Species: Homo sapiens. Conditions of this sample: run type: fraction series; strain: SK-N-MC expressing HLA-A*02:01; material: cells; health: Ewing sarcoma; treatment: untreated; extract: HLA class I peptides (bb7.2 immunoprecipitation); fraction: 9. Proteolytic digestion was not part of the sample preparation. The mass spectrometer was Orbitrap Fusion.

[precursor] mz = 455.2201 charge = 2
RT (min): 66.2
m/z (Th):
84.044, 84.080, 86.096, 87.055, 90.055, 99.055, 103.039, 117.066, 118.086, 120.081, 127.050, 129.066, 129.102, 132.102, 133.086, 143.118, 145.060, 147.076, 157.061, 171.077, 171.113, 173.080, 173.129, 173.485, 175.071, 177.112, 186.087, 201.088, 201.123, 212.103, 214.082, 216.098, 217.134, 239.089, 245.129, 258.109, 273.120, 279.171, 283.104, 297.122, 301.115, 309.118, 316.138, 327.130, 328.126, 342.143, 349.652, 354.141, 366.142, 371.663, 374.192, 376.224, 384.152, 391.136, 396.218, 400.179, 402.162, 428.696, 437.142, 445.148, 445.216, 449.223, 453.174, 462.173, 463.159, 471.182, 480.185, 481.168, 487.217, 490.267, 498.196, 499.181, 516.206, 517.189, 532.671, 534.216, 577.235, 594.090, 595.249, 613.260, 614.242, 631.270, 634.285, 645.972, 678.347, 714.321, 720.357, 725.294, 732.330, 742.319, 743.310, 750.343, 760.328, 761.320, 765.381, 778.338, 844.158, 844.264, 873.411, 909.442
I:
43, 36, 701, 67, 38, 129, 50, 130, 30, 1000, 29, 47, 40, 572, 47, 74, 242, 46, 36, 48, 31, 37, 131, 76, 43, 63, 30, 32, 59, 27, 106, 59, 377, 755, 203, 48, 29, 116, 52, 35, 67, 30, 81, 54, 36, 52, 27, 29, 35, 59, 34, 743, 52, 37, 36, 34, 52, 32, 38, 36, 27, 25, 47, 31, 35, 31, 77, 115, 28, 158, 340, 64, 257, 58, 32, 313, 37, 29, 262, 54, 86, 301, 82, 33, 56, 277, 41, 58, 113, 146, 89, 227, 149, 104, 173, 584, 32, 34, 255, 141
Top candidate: GSSSTNPFL - 0.99
Modifications: none | Monoisotopic mass: 908.4240 Da | Intensity explained: 57% | Bond coverage: 6 of 8 | Protein match: Arf-GAP domain and FG repeat-containing protein 1 (AGFG1, P52594) | Location: 554-562 | Species: Homo sapiens | Measured neutral mass: 908.426 Da | Order taken from the database: G1-S2, S4-T5
Matched peaks:
86.096,L/I immonium
87.055,N immonium
117.066,a2
120.081,F immonium
127.050,b2-18
132.102,y1
145.060,b2
147.076,internal SS-28
157.061,internal SS-18
175.071,internal SS
212.103,internal NP
214.082,b3-18
216.098,internal TN
217.134,internal PF-28
245.129,internal PF
279.171,y2
301.115,b4-18
376.224,y3
402.162,b5-18
490.267,y4
516.206,b6-18
517.189,b6-17
534.216,b6
613.260,b7-18
614.242,b7-17
631.270,b7
678.347,y6
750.343,a8
760.328,b8-18
765.381,y7
778.338,b8